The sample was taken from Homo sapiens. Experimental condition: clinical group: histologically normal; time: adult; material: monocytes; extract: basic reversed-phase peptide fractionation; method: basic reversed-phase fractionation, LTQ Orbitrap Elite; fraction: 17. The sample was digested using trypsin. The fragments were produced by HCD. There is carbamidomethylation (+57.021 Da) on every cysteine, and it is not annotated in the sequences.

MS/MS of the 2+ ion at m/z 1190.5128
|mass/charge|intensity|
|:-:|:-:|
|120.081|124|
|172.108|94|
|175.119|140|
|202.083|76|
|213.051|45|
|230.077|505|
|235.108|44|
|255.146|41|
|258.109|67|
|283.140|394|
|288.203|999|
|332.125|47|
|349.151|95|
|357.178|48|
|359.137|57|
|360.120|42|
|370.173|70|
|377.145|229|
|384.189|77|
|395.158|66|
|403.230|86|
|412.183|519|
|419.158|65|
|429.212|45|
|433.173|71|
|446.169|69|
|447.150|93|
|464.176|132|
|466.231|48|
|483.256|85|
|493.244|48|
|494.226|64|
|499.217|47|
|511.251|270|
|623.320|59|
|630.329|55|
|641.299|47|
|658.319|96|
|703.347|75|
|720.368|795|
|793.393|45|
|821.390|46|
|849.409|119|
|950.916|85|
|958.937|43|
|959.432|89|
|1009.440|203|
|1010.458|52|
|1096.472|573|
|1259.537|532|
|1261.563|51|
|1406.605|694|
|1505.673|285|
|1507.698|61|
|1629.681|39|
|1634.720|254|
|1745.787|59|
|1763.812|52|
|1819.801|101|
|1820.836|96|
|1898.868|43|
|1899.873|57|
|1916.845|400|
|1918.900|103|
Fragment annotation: 175.119 (y1+ +R), 288.203 (y2+ +L), 403.230 (y3+ +D), 623.320 (y5+ +GY), 720.368 (y6+ +P), 849.409 (y7+ +E), 1009.440 (y8+ +C), 1096.472 (y9+ +S), 1259.537 (y10+ +Y), 1406.605 (y11+ +F), 1505.673 (y12+ +V), 1634.720 (y13+ +E), 1819.801 (y15+ +GQ), 1916.845 (y16+ +P), 958.937 (y16++), 230.077 (b2+ +DN), 377.145 (b3+ +F), 464.176 (b4+ +S), 703.347 (y6-NH3+), 213.051 (b2-NH3+), 359.137 (b3-H2O+), 360.120 (b3-NH3+), 446.169 (b4-H2O+), 447.150 (b4-NH3+), 202.083 (a2+), 349.151 (a3+), 235.108 (internal-FS), 258.109 (internal-QE), 283.140 (internal-PGQ), 357.178 (internal-QEV), 370.173 (internal-SPGQ), 412.183 (internal-PGQE), 433.173 (internal-PGYD), 511.251 (internal-PGQEV), 658.319 (internal-PGQEVF), 120.081 (immonium F), 959.432 (y16++ isotope)
Putative IDs:
1) DNFSPGQEVFYSCEPGYDLR [0.99]
Elemental formula: C105H146N26O36S
Calculated monoisotopic mass: 2379.0114 Da
Bonds covered: 16 of 19
Order not shown by the fragments: D1-N2, G6-Q7, G16-Y17